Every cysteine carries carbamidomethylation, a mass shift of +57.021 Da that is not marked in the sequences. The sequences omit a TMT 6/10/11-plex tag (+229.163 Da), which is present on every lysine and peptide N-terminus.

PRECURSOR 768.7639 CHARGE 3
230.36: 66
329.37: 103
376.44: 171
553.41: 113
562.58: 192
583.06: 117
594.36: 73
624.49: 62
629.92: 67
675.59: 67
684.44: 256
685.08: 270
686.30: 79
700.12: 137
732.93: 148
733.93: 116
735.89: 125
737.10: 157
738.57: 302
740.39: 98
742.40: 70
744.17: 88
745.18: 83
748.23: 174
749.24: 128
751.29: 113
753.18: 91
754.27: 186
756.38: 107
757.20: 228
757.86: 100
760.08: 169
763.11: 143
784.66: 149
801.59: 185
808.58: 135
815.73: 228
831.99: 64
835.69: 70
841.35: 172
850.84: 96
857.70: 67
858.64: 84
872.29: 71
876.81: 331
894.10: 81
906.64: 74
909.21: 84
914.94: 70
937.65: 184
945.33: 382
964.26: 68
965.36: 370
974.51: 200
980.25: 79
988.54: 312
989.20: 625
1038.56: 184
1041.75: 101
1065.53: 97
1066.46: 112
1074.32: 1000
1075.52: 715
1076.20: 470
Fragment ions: nothing assigned
Possible identities: unknown
Precursor neutral mass: 2303.270 Da

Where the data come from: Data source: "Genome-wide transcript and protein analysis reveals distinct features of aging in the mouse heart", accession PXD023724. This sample is of Mus musculus origin. Experimental condition: strain: Diversity Outbred; material: heart; mixed in run: 10 mice of ages 6, 12 and 18 months, both sexes. Digested with trypsin. Acquisition details: instrument Orbitrap Fusion, fragmentation CID. Fragment tolerance: 0.5 m/z.